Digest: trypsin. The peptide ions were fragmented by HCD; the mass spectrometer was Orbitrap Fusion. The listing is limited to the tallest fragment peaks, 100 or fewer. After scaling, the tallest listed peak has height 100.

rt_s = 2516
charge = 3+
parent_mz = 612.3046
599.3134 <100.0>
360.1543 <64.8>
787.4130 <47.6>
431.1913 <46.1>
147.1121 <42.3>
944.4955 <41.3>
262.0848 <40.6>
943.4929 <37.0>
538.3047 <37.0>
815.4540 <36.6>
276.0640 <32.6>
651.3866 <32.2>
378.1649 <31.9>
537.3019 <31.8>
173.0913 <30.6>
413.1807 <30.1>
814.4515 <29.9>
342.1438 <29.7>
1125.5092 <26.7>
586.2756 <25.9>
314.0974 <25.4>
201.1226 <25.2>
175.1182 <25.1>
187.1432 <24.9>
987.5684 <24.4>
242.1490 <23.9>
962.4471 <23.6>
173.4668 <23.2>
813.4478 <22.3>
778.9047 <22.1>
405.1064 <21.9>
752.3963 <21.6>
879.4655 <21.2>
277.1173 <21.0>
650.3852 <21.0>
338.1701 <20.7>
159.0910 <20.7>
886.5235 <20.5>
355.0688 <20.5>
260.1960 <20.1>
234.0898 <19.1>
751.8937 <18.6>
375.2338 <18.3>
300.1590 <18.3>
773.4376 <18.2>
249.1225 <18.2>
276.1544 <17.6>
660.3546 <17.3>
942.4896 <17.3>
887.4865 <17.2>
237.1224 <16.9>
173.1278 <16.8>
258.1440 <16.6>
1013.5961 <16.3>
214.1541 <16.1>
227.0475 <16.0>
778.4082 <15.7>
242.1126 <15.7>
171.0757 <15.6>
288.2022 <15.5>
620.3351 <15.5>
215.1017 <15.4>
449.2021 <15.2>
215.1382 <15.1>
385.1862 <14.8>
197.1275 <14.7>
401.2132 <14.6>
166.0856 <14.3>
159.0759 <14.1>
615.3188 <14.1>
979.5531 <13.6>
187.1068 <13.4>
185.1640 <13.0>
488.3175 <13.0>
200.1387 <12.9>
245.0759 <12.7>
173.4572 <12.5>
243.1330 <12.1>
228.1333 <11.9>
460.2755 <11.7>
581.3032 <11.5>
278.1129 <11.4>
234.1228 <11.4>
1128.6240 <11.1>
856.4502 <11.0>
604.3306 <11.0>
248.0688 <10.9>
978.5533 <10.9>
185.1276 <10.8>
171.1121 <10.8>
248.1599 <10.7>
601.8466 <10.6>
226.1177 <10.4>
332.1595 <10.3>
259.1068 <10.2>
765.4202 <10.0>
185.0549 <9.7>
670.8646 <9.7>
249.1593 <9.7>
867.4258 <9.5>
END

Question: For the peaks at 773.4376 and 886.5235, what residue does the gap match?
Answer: The difference is 113.0859, which corresponds to leucine or isoleucine (L/I), residue mass 113.0841.

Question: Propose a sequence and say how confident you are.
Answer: TC[Carbamidomethyl]AYTNHTILAEALEK (confidence 0.99)

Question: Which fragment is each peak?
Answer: y1 at 147.1121 | y2 at 276.1544 | y4 at 460.2755 | y6 at 660.3546 | y7 at 773.4376 | y8 at 886.5235 | y9 at 987.5684 | y13++ at 751.8937 | y14++ at 787.4130 | y15++ at 867.4258 | b2 at 262.0848 | y2-H2O at 258.1440 | y14-H2O++ at 778.4082 | y14-NH3++ at 778.9047 | a2 at 234.0898 | y13++ isotope at 752.3963

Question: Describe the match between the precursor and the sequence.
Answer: The deviation from the calculated m/z of 612.3050 is -0.6 ppm.

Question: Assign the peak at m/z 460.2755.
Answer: The peak at m/z 460.2755 belongs to y4, i.e. the last 4 residues (ALEK), charge 1+.

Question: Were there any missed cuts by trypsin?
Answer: There are none.